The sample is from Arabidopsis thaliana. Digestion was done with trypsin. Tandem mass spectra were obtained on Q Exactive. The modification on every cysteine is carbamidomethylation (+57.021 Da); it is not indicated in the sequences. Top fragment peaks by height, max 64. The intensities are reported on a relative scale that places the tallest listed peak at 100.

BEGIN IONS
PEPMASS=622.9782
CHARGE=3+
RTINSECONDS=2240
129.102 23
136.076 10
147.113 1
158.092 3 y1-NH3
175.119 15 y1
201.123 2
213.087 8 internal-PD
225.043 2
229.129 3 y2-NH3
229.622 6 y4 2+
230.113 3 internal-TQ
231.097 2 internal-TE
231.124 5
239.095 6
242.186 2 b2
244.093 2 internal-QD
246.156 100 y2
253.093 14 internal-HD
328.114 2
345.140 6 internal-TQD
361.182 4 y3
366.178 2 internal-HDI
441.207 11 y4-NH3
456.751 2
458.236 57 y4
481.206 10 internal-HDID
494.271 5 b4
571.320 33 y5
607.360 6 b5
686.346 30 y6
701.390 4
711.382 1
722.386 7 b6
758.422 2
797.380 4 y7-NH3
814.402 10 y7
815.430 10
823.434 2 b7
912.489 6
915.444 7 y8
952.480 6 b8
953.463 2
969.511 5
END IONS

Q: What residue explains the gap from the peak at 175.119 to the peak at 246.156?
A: The separation is 71.037, consistent with alanine (A) at residue mass 71.037.

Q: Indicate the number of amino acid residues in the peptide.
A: 16 residues in total.

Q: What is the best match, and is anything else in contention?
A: IKHDIDTETQDIPDAR
Certainty: 0.98

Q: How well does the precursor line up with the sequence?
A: The theoretical value, m/z 622.9779, yields a relative error of +0.5 ppm.

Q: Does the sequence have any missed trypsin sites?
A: 1 found, after K2.

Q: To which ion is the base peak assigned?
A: The signal at m/z 246.156 corresponds to y2, namely the last 2 residues (AR), charge 1+.

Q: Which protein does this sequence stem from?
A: Probable ATP synthase 24 kDa subunit, mitochondrial (At2g21870, Q9SJ12), residues 103 to 118 (shared; other genes: 3).